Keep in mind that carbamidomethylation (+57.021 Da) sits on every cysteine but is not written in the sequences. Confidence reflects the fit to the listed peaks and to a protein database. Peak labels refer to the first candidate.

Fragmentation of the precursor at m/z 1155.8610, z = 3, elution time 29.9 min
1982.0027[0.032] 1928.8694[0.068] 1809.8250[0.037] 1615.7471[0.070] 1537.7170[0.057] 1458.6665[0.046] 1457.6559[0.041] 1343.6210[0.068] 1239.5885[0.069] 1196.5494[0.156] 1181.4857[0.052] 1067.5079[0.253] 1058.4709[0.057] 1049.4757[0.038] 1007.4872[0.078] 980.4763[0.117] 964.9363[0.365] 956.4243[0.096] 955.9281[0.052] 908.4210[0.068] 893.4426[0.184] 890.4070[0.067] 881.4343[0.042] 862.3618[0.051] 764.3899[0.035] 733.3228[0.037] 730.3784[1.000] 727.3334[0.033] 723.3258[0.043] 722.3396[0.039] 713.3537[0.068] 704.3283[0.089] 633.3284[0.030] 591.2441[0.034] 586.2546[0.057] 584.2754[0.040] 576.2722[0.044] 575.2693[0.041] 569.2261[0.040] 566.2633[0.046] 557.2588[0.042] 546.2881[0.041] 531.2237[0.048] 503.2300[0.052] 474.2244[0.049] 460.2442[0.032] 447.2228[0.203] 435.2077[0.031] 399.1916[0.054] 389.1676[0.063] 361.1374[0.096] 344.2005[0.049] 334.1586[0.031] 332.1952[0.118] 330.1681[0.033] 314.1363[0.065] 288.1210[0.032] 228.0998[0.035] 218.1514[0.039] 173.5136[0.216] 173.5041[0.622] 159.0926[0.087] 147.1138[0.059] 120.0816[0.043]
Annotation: 147.1138 [y(1)] | 218.1514 [y(2)] | 332.1952 [y(3)] | 447.2228 [y(4)] | 546.2881 [y(5)] | 633.3284 [y(6)] | 730.3784 [y(7)] | 893.4426 [y(8)] | 980.4763 [y(9)] | 1067.5079 [y(10)] | 1196.5494 [y(11)] | 1343.6210 [y(12)] | 1457.6559 [y(13)] | 1615.7471 [y(15)] | 1928.8694 [y(18)] | 964.9363 [y(18)²⁺] | 361.1374 [b(4)] | 474.2244 [b(5)] | 575.2693 [b(6)] | 722.3396 [b(7)] | 908.4210 [b(8)] | 1007.4872 [b(9)] | 1537.7170 [b(14)] | 713.3537 [y(7)-NH3] | 955.9281 [y(18)-H2O²⁺] | 956.4243 [y(18)-NH3²⁺] | 228.0998 [b(3)-H2O] | 557.2588 [b(6)-H2O] | 704.3283 [b(7)-H2O] | 890.4070 [b(8)-H2O] | 288.1210 [int GET] | 314.1363 [int PTD] | 330.1681 [int TDI] | 334.1586 [int FW] | 399.1916 [int PSVD] | 435.2077 [int TFW] | 584.2754 [int PSVDNA] | 586.2546 [int PTDGTN] | 120.0816 [imm(F)] | 159.0926 [imm(W)] | 1458.6665 [y(13) M+1]
Assignment: GSTDITFWVGETGWPTDGTNFESSYPSVDNAK
Chance of being right: 99%
Modified residues: none
Calculated monoisotopic mass: 3464.5321 Da
Precursor mass error: +8.4 ppm
Explained intensity: 70%
Backbone bonds with an ion: 21 of 31
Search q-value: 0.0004
Source protein: Glucan 1,3-beta-glucosidase (BGL2, P15703)
Protein positions: 223-254
Measured neutral mass: 3464.561 Da

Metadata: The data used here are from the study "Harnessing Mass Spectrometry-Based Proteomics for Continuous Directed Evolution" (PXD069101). Sample species: Saccharomyces cerevisiae. Conditions of this sample: method: nano C18 LC, Orbitrap Fusion DDA, label-free. Enzyme: trypsin. Fragmented using HCD.